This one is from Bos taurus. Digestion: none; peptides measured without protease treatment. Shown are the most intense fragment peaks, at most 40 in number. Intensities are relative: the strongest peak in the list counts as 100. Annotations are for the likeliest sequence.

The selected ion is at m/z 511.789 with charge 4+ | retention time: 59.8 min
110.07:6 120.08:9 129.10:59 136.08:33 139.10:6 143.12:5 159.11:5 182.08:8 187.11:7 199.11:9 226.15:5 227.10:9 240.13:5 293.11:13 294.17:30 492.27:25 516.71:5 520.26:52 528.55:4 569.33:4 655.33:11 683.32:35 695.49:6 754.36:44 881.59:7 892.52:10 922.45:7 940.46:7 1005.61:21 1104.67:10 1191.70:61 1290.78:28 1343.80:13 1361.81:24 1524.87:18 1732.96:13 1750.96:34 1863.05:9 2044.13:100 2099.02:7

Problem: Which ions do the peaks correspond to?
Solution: 182.08 y1 | 892.52 y7 | 1005.61 y8 | 1104.67 y9 | 1191.70 y10 | 1290.78 y11 | 1361.81 y12 | 1524.87 y13 | 1750.96 y15 | 294.17 b2 | 520.26 b4 | 683.32 b5 | 754.36 b6 | 940.46 b8 | 1863.05 b16 | 293.11 y2-H2O | 1343.80 y12-H2O | 1732.96 y15-H2O | 187.11 b3-H2O^2+ | 922.45 b8-H2O | 492.27 a4 | 655.33 a5 | 2044.13 parent | 199.11 internal PE-CO | 227.10 internal PE | 110.07 immonium H | 136.08 immonium Y

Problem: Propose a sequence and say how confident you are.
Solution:
1. RHPEYAVSVLLRLAKEY [99%]

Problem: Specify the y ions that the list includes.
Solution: y1, y7, y8, y9, y10, y11, y12, y13 and y15.